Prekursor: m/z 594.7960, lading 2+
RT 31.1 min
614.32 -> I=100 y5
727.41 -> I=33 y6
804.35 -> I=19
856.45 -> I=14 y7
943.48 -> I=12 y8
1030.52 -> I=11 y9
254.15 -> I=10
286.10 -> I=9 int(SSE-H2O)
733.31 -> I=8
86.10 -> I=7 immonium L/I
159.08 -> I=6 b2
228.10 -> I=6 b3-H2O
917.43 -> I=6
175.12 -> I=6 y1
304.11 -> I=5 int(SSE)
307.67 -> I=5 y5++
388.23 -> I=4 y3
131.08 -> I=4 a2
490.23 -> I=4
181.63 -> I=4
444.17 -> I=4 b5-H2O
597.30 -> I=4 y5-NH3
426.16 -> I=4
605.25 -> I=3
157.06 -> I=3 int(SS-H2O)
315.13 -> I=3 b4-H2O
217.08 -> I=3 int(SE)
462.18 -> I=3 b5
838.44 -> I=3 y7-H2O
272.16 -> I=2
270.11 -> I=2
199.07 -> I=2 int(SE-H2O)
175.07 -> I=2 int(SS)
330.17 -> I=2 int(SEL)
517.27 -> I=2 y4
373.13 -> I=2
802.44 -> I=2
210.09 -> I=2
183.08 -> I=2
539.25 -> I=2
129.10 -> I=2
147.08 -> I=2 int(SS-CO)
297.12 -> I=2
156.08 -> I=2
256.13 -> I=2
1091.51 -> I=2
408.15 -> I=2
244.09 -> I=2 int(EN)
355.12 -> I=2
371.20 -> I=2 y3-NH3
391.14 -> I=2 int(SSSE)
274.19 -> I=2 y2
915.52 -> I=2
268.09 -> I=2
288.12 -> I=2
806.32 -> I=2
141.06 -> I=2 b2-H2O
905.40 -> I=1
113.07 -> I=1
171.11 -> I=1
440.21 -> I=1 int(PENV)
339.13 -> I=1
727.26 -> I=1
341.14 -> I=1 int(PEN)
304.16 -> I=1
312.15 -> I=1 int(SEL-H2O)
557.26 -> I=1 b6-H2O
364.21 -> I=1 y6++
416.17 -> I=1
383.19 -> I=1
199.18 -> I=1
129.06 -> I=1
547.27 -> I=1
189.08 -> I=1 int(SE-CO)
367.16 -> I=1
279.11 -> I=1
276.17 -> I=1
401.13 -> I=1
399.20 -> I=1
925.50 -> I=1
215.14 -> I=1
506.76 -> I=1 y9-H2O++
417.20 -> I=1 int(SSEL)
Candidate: ASSSELPENVR
Confidence in the match: secure, 99%
Lower-ranked matches: none
Mods: none | Elemental formula: C48H81N15O20 | Theoretical neutral mass: 1187.5782 Da | Mass error: -0.7 ppm | Precursor neutral mass: 1187.577 Da | Cleavage: one end was not made by the enzyme | Order not shown by the fragments: A1-S2

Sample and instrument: Sample: Arabidopsis thaliana. Recorded for this sample: genotype: DCS3 overexpression (HA tag); treatment: immunoprecipitation bait DCS3 (HA tag). The peptides come from proteins digested with trypsin. Spectra were recorded on Orbitrap Fusion using HCD fragmentation.